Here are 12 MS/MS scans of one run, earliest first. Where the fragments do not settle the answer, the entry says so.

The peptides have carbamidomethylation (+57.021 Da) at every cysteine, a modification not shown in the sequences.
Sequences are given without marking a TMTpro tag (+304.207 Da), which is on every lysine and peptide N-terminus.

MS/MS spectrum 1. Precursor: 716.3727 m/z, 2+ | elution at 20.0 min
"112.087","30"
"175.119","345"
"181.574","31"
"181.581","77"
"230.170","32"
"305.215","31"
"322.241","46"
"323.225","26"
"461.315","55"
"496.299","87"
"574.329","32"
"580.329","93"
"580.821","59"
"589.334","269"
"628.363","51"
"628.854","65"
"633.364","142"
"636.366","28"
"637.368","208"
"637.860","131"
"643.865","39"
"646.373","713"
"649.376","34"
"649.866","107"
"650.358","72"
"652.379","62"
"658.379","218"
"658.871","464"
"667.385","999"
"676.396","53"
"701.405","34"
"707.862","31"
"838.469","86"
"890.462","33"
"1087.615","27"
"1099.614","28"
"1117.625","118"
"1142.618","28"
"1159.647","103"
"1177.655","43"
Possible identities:
  RGDTSS[+79.9663]LRR, probability 45%
  RGDTS[+79.9663]SLRR, probability 30%
  RGDT[+79.9663]SSLRR, probability 20%
The fragments leave the site open.
Peaks accounted for for the leading candidate: 667.385 is prec-98(2+); 175.119 is y1; 633.364 is b3; 1159.647 is b8-98; 580.329 is b8-98(2+); 461.315 is b1; 701.405 is y6-98; 890.462 is b6-98; 707.862 is prec-17(2+); 305.215 is intact tag; 112.087 is imm. R-17

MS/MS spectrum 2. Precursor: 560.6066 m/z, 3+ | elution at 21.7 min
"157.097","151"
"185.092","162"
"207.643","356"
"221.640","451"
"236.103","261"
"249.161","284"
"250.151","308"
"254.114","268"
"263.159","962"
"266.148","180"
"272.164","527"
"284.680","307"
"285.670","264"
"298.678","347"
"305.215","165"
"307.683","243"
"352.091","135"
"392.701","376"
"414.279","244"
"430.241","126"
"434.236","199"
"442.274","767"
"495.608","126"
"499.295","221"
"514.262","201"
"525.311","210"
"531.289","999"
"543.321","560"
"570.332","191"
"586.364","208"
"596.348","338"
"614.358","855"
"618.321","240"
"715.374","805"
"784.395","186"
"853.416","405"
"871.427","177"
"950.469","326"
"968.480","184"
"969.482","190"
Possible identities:
  HTAPSS[+79.9663]PSPGTRT, probability 95%
Peaks accounted for: 531.289 is y5; 263.159 is b2-18(2+); 614.358 is b3; 715.374 is y7; 442.274 is b1; 543.321 is b2; 272.164 is b2(2+); 221.640 is b1(2+); 392.701 is y8-98(2+); 298.678 is b3-18(2+); 596.348 is b3-18; 414.279 is a1; 307.683 is b3(2+); 618.321 is y6; 525.311 is b2-18; 586.364 is a3; 514.262 is y5-17; 434.236 is y4; 969.482 is y10-98 isotope; 784.395 is y8-98; 968.480 is y10-98; 266.148 is y5(2+); 871.427 is y9-98; 305.215 is intact tag; 185.092 is int PS; 157.097 is int PS-28; 352.091 is int PSS[+79.9663]

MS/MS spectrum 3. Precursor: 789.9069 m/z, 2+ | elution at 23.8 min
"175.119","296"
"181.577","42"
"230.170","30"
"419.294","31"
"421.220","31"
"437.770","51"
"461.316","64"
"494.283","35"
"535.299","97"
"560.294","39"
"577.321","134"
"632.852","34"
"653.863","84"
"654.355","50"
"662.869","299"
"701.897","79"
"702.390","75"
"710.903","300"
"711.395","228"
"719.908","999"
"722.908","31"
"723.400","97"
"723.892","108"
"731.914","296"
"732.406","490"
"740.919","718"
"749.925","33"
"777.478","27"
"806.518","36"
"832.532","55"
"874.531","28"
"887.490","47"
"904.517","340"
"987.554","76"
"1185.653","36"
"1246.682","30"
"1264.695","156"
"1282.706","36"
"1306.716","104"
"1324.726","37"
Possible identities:
  RLSQDT[+79.9663]YRR, probability 99%
Peaks accounted for: 740.919 is prec-98(2+); 904.517 is b5; 175.119 is y1; 577.321 is y4-98; 1306.716 is b8-98; 653.863 is b8-98(2+); 987.554 is b6-98; 461.316 is b1; 887.490 is b5-17; 494.283 is y3

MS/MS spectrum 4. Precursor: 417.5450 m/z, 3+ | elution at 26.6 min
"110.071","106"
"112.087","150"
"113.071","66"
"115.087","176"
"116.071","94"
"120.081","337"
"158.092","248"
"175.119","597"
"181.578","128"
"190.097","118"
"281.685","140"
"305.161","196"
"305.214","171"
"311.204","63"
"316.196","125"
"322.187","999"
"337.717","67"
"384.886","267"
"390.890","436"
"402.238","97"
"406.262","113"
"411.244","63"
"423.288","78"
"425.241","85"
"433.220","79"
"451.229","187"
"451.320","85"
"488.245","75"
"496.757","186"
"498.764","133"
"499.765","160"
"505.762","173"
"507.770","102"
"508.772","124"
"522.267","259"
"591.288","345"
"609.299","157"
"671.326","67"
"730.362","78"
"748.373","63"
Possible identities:
  TRS[+79.9663]AEFR, probability 95%
Peaks accounted for: 322.187 is y2; 175.119 is y1; 591.288 is y5-98; 120.081 is imm. F; 384.886 is prec-98(3+); 522.267 is y4; 158.092 is y1-17; 305.161 is y2-17; 451.229 is y3; 305.214 is intact tag; 112.087 is imm. R-17; 281.685 is b2(2+); 316.196 is b3-98(2+); 406.262 is b1; 433.220 is y3-18

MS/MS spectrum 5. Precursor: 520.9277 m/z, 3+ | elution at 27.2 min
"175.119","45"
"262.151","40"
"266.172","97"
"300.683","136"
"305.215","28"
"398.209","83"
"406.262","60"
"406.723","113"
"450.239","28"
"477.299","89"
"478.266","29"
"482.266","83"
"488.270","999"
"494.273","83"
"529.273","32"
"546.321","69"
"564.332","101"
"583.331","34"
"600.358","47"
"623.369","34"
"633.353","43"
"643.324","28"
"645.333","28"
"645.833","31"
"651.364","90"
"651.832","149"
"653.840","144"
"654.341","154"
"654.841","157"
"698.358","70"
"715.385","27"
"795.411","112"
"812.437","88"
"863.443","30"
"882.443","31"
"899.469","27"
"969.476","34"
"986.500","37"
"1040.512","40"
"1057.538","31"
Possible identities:
  TASSPDS[+79.9663]LRSR, probability 95%
Peaks accounted for: 488.270 is prec-98(3+); 300.683 is y5-98(2+); 406.723 is y7-98(2+); 564.332 is b3; 266.172 is y4(2+); 651.364 is b4; 477.299 is b2; 812.437 is y7-98; 546.321 is b3-18; 406.262 is b1; 600.358 is y5-98; 175.119 is y1; 633.353 is b4-18; 262.151 is y2; 986.500 is y9-98; 623.369 is a4; 529.273 is y10-98(2+); 1057.538 is y10-98; 863.443 is b6; 450.239 is y8-98(2+); 305.215 is intact tag; 899.469 is y8-98; 715.385 is y6-98

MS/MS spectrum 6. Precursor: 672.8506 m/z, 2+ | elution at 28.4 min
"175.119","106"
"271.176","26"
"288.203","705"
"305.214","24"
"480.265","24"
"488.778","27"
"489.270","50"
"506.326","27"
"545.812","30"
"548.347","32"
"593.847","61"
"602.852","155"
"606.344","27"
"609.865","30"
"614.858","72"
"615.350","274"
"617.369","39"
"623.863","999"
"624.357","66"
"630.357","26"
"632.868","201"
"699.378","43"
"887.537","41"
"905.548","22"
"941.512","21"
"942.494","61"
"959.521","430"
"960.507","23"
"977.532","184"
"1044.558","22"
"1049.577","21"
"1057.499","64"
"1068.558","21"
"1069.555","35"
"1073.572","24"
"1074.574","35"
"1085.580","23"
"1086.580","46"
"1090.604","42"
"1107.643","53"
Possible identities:
  SRS[+79.9663]VQDLR, probability 98%
Peaks accounted for: 623.863 is prec-98(2+); 288.203 is y2; 959.521 is b6-98; 175.119 is y1; 1057.499 is b6; 699.378 is y6-98; 617.369 is b3-98; 548.347 is b2; 630.357 is y5; 271.176 is y2-17; 305.214 is intact tag; 480.265 is b6-98(2+)

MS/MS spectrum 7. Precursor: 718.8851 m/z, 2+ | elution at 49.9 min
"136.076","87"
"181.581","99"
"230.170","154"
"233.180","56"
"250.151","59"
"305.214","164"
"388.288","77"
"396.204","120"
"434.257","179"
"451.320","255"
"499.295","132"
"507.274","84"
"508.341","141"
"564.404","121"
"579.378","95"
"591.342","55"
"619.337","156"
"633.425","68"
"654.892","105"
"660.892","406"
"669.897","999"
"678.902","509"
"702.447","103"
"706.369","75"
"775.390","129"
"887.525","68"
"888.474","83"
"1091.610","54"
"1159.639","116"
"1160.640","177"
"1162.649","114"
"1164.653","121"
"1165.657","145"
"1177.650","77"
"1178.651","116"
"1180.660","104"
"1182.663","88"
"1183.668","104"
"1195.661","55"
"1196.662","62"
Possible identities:
  EGGASS[+79.9663]LK, probability 98%
Peaks accounted for: 669.897 is prec-98(2+); 451.320 is y1; 434.257 is b1; 305.214 is intact tag; 619.337 is b4; 775.390 is b6-98; 564.404 is y2; 888.474 is b7-98; 706.369 is b5; 633.425 is y3-98; 591.342 is a4

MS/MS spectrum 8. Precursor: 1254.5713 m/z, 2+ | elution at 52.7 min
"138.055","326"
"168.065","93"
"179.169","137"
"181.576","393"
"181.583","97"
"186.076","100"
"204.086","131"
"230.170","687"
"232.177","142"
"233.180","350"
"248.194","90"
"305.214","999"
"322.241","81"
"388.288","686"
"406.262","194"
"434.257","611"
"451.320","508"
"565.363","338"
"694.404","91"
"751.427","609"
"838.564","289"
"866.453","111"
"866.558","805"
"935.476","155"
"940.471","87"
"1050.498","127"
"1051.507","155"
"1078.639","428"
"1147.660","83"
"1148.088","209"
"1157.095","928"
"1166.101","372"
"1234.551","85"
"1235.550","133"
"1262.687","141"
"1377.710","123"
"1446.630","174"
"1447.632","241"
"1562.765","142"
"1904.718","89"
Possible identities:
  EKPDS[+79.9663]DDS[+79.9663]DGENK, probability 99%
Peaks accounted for: 305.214 is intact tag; 866.558 is b2; 434.257 is b1; 751.427 is y4; 451.320 is y1; 1078.639 is b4; 565.363 is y2; 838.564 is a2; 406.262 is a1; 1051.507 is y7-98 isotope; 935.476 is y6-98; 1262.687 is b6-98; 1050.498 is y7-98; 1377.710 is b7-98; 866.453 is y5; 694.404 is y3; 1147.660 is b5-98

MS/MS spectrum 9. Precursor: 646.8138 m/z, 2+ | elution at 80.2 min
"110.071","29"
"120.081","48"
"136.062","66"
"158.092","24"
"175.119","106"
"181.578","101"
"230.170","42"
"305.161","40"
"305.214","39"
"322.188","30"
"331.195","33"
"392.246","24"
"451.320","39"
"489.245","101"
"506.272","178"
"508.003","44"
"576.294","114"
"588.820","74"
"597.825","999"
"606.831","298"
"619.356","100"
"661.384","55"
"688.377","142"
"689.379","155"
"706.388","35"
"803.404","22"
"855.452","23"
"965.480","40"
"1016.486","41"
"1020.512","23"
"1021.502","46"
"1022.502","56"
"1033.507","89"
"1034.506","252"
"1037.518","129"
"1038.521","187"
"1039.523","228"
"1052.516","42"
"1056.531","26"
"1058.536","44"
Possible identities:
  SDS[+79.9663]LPSFR, probability 98%
Peaks accounted for: 597.825 is prec-98(2+); 506.272 is y4; 689.379 is b4-98; 688.377 is y6-98; 576.294 is b3-98; 175.119 is y1; 489.245 is y4-17; 619.356 is y5; 120.081 is imm. F; 305.161 is y2-17; 305.214 is intact tag; 322.188 is y2; 392.246 is b1; 158.092 is y1-17; 803.404 is y7-98

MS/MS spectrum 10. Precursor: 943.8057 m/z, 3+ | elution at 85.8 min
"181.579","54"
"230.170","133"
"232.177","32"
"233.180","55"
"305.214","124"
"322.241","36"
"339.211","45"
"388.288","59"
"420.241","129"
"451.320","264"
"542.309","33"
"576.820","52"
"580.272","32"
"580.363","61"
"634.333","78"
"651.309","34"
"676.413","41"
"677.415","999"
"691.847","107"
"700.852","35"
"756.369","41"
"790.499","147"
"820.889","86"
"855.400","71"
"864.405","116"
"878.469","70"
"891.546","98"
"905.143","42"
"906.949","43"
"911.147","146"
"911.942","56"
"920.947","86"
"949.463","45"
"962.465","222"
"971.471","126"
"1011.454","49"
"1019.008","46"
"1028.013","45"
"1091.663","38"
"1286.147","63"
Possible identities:
  DCAKS[+79.9663]DDEESLTLPEK, probability 99%
Peaks accounted for: 677.415 is y3; 451.320 is y1; 790.499 is y4; 911.147 is prec-98(3+); 420.241 is b1; 971.471 is b12-98(2+); 305.214 is intact tag; 864.405 is b10-98(2+); 691.847 is b7-98(2+); 891.546 is y5; 920.947 is b11-98(2+); 820.889 is b9-98(2+); 634.333 is b6-98(2+); 580.363 is y2; 576.820 is b5-98(2+); 1011.454 is b12-18(2+); 339.211 is y3(2+); 1028.013 is b13-98(2+); 756.369 is b8-98(2+); 1091.663 is y7; 651.309 is b3; 542.309 is b4(2+); 580.272 is b2

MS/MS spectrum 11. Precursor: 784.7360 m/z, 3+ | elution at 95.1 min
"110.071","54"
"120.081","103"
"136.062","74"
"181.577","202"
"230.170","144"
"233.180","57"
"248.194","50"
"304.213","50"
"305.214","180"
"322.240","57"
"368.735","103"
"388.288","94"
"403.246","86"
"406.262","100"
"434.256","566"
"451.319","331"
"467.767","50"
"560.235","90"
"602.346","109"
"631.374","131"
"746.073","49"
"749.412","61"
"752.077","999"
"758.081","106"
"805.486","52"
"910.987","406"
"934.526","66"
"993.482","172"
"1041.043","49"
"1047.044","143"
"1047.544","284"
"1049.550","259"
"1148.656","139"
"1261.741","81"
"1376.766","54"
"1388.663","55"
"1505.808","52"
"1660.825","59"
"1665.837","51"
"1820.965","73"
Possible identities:
  EPAFEDITLES[+79.9663]ERK, probability 99%
Peaks accounted for: 752.077 is prec-98(3+); 434.256 is b1; 910.987 is y13-98(2+); 451.319 is y1; 305.214 is intact tag; 993.482 is b6; 1148.656 is y7-98; 631.374 is y8-98(2+); 602.346 is b3; 120.081 is imm. F; 368.735 is y3(2+); 406.262 is a1; 560.235 is int PAFED; 403.246 is y4-98(2+); 1261.741 is y8-98; 1820.965 is y13-98; 934.526 is y5-98; 749.412 is b4; 1376.766 is y9-98; 805.486 is y4-98; 1505.808 is y10-98; 304.213 is y2(2+); 467.767 is y5-98(2+)

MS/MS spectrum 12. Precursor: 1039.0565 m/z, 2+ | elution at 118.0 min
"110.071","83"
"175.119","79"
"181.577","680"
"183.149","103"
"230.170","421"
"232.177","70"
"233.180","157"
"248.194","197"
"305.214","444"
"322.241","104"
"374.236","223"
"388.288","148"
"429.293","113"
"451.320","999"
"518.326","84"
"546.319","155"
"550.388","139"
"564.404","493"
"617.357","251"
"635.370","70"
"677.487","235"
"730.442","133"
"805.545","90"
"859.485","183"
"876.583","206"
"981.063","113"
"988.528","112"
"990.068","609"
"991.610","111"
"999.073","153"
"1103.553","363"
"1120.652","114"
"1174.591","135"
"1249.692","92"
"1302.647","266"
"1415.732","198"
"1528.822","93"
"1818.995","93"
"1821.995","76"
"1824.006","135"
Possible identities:
  S[+79.9663]TAALEEDAQILK, probability 98%
Peaks accounted for: 451.320 is y1; 990.068 is prec-98(2+); 564.404 is y2; 305.214 is intact tag; 1103.553 is b8-98; 1302.647 is b10-98; 617.357 is b4-98; 677.487 is y3; 876.583 is y5; 1415.732 is b11-98; 859.485 is b6-98; 546.319 is b3-98; 1174.591 is b9-98; 730.442 is b5-98; 1120.652 is y7; 988.528 is b7-98; 991.610 is y6; 1528.822 is b12-98; 1249.692 is y8; 805.545 is y4

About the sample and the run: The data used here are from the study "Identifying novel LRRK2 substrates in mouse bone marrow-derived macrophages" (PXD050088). Sample origin: Mus musculus. The study asks how the Parkinson's disease-linked LRRK2 G2019S variant, and a kinase-dead D1994A mutant, change LRRK2 substrate phosphorylation in mouse bone marrow-derived macrophages after lysosomal damage. Wild-type and mutant macrophages, untreated or treated with LLOMe, were compared by TMTpro 16-plex proteomics and phosphoproteomics with four replicates per condition. Sample conditions: material: bone marrow-derived macrophages. Proteins were subjected to digestion with trypsin. Instrument used: Orbitrap Eclipse. Fragmentation used: HCD.